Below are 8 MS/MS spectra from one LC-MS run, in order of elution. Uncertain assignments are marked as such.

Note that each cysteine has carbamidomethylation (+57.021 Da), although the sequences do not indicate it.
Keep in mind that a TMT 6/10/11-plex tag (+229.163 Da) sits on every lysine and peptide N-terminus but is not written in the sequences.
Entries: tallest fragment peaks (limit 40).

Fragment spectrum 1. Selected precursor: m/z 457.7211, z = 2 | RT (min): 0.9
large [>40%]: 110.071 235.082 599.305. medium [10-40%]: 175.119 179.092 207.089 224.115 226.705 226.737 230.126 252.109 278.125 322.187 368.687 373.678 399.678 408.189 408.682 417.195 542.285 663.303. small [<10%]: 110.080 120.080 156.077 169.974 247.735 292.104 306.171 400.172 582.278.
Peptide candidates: not identified

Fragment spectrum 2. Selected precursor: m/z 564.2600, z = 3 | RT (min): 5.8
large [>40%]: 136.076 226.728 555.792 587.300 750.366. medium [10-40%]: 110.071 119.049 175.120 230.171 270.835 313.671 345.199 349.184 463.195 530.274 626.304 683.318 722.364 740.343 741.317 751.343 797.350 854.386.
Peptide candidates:
1) EGGGGYSGGGGGGYSSR, probability 0.90
Share of listed intensity explained: 65%
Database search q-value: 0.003
Protein's organism: Arabidopsis thaliana
Fragment ions: y1 175.120 | y3 349.184 | y6 626.304 | y7 683.318 | y8 740.343 | y9 797.350 | y10 854.386 | b4 530.274 | b5 587.300 | b6 750.366 | a6 722.364 | imm(Y) 136.076 | tag ion 230.171

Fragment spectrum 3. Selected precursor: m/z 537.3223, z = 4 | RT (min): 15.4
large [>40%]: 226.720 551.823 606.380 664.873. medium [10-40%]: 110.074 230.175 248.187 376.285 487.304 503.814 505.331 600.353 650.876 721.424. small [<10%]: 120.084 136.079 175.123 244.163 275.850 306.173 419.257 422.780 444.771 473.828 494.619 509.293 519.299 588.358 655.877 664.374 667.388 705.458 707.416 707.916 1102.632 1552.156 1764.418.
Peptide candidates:
1) KQEEEPELVTEK, probability 0.99
Share of listed intensity explained: 63%
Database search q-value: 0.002
Protein's organism: Arabidopsis thaliana
Fragment ions: y1 376.285 | y2 505.331 | y3 606.380 | y4 705.458 | b3^2+ 422.780 | b4^2+ 487.304 | b5 1102.632 | b5^2+ 551.823 | b6^2+ 600.353 | b7^2+ 664.873 | b8^2+ 721.424 | y2-H2O^2+ 244.163 | b7-H2O^2+ 655.877 | tag ion 230.175

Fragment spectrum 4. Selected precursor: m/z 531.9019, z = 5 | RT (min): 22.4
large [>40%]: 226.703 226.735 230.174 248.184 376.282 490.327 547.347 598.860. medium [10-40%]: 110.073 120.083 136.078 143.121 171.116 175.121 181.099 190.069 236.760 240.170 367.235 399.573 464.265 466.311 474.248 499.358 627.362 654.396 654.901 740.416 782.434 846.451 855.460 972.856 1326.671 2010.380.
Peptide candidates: no reliable match

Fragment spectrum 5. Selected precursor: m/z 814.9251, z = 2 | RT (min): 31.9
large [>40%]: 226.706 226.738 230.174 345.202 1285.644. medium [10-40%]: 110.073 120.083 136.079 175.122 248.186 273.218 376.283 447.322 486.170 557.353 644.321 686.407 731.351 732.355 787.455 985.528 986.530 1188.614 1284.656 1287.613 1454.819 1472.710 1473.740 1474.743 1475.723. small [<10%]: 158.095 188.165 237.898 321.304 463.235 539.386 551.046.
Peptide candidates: unidentified

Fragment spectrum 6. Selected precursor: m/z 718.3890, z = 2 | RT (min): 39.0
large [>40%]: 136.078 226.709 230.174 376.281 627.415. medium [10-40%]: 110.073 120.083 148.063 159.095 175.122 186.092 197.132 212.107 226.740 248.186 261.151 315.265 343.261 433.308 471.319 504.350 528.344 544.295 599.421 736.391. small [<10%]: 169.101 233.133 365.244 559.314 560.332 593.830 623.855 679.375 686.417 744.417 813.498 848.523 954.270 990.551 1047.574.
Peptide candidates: unassigned

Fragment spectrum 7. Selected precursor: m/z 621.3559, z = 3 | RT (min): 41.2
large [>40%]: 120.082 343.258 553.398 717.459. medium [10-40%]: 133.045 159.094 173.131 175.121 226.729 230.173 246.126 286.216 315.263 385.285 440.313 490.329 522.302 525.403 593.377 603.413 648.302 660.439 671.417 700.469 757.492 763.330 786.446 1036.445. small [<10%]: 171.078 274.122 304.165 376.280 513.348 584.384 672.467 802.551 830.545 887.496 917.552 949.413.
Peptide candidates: no confident match

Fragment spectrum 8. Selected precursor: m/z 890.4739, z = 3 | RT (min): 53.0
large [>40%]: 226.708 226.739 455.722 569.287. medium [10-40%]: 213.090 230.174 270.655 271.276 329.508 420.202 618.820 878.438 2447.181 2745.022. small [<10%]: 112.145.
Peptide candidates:
1) NHGGEDAINVIIESLGVESSMIR, probability 0.60
2) another sequence or form, probability 0.40
Fragment ions: y8 878.438 | b6^2+ 420.202 | b7^2+ 455.722 | b9^2+ 569.287 | b10^2+ 618.820 | tag ion 230.174

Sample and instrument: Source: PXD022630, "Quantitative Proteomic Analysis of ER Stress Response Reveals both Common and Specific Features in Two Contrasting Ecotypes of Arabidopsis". The sample was obtained from Arabidopsis thaliana. Sample details: material: whole seedlings. Proteolysis was carried out with trypsin. The spectra come from Q Exactive, and fragmentation was by HCD.